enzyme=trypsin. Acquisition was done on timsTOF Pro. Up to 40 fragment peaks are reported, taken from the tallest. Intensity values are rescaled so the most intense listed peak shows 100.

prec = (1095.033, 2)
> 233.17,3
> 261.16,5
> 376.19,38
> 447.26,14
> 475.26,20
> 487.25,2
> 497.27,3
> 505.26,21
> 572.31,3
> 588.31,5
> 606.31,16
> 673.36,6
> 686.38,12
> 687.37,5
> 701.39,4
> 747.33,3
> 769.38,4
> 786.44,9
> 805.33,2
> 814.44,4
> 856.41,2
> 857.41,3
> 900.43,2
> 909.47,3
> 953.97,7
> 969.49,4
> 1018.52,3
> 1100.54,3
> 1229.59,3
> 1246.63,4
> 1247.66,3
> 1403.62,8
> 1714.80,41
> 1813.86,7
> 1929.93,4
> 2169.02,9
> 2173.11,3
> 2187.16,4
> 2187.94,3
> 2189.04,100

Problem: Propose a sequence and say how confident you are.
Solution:
- FIDVPTLC(pam)EMLSYTPSSSK, probability 99%

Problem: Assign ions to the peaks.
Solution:
233.17 → a2
261.16 → b2
376.19 → b3
447.26 → a4
475.26 → b4
487.25 → y5-H2O
505.26 → y5
572.31 → b5
606.31 → y6
673.36 → b6
769.38 → y7
786.44 → b7
856.41 → y8
969.49 → y9
1100.54 → y10
1229.59 → y11
1403.62 → y12
1714.80 → y15
1813.86 → y16
2189.04 → prec

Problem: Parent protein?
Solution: Mannose-6-phosphate isomerase (MPI, P34949), residues 302 to 320.